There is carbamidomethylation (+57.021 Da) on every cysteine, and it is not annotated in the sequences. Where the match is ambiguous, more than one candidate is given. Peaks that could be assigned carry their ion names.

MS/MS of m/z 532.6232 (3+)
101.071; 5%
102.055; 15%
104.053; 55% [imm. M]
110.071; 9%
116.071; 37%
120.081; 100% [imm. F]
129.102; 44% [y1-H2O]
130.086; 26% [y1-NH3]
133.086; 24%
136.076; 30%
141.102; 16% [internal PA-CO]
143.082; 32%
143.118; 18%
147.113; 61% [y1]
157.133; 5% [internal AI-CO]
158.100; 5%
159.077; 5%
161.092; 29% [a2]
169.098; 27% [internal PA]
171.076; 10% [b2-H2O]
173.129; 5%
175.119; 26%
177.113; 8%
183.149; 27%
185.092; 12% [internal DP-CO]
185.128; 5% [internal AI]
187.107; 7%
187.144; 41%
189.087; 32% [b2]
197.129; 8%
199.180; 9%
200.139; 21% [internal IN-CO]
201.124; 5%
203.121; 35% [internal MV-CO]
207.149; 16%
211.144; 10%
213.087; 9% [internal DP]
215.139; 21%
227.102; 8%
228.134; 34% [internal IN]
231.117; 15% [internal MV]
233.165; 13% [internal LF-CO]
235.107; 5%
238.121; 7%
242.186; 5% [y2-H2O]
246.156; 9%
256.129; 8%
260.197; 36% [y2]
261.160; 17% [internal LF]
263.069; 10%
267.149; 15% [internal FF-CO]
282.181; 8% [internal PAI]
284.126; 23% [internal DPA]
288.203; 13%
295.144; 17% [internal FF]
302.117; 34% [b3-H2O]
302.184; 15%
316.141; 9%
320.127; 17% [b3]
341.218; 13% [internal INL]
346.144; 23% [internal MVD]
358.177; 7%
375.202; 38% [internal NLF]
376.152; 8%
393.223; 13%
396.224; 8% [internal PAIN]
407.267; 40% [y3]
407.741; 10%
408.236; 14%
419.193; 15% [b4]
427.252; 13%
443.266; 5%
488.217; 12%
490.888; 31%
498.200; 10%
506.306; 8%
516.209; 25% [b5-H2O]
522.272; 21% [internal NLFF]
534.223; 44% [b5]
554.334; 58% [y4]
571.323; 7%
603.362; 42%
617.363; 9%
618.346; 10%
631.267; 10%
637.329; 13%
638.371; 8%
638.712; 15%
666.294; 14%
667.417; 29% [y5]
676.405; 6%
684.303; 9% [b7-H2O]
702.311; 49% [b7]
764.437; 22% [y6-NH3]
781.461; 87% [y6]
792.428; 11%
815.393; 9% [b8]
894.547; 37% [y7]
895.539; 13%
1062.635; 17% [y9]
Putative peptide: STMVDPAINLFFLK [confident]
Mods: none; Calculated monoisotopic mass: 1594.8429 Da; Intensity explained: 63%; Bonds covered: 11 of 13; Protein's organism: Homo sapiens; Stretches of unproven order: S1-T2, P6-A7

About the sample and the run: This sample is of Homo sapiens origin. Experimental condition: material: colorectal tissue, microdissected cells (FFPE); clinical group: cancer. The protease here was trypsin. Precursor fragmentation: HCD.